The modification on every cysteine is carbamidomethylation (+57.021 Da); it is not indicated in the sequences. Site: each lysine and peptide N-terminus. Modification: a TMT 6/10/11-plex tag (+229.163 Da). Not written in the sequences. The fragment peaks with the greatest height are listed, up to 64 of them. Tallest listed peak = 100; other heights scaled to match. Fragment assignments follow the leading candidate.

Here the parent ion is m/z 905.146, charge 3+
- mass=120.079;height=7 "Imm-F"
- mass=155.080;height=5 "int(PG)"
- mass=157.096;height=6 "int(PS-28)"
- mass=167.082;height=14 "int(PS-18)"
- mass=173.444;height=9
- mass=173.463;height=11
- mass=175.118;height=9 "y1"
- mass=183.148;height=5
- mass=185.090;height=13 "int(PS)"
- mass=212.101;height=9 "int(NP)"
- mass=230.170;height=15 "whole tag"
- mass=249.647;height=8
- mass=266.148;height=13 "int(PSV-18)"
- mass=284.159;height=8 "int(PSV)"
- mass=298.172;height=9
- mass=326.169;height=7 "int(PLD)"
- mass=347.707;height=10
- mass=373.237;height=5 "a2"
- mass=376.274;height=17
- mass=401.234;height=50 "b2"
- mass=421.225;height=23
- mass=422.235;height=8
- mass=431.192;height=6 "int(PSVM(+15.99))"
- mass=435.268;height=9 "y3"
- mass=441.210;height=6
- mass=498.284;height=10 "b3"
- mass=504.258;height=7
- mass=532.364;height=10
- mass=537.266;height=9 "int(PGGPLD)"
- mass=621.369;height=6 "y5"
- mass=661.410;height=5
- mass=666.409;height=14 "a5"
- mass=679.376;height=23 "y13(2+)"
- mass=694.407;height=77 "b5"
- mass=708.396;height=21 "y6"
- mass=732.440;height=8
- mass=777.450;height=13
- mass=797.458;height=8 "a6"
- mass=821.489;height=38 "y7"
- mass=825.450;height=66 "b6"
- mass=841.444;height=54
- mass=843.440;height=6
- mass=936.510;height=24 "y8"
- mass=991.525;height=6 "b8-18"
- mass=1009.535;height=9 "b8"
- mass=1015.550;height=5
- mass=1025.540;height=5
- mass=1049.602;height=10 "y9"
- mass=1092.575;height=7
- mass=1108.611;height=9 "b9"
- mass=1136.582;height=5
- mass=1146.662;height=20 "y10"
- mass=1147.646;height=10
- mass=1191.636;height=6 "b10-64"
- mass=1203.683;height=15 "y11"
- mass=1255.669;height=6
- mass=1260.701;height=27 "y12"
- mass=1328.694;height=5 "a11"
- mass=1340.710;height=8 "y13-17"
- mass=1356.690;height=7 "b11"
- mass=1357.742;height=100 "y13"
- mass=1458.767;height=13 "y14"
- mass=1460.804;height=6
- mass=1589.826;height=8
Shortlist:
- GNPPVMPSVM(+15.99)TPGGPLDLSSVLFR - fair
- GNPPVM(+15.99)PSVMTPGGPLDLSSVLFR - speculative
These differ only in where the modification sits.

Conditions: organism=Arabidopsis thaliana. Quantitative proteomics of Arabidopsis thaliana seedlings comparing the gr1 mutant with wild type. Samples were TMT 6-plex labelled, pooled and fractionated by high pH reverse-phase HPLC, so each run is one fraction of the mixed sample. The proteins were cleaved with trypsin. The peptide ions were fragmented by HCD; the mass spectrometer was Q Exactive.